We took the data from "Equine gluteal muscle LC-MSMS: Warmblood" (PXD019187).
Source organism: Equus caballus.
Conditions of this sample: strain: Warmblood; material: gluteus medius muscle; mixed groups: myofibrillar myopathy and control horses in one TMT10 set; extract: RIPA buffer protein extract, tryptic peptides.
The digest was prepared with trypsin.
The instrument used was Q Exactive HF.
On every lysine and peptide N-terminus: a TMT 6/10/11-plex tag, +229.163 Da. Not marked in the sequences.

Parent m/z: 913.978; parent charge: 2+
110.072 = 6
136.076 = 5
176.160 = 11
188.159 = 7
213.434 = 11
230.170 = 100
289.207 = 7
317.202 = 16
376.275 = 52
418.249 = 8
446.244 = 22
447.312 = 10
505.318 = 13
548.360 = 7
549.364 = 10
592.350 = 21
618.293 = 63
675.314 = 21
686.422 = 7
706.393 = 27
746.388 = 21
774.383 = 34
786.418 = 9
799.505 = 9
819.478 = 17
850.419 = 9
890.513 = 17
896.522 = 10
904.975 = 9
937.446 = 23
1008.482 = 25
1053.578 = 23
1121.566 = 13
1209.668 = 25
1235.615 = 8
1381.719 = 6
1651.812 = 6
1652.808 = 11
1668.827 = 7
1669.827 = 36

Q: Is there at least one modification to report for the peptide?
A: No.

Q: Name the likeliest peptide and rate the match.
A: SEGDGVYALNSEK, very strong

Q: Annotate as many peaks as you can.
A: tag ion 230.170, b4 618.293, y1 376.275, b6 774.383, y4 706.393, b8 1008.482, y9 1209.668, b7 937.446, y7 1053.578, b2 446.244, y3 592.350, b5 675.314, a6 746.388, y5 819.478, y6 890.513, b1 317.202, y2 505.318, b9 1121.566, prec-H2O^2+ 904.975, b10 1235.615, a2 418.249, a1 289.207, y11 1381.719, imm. Y 136.076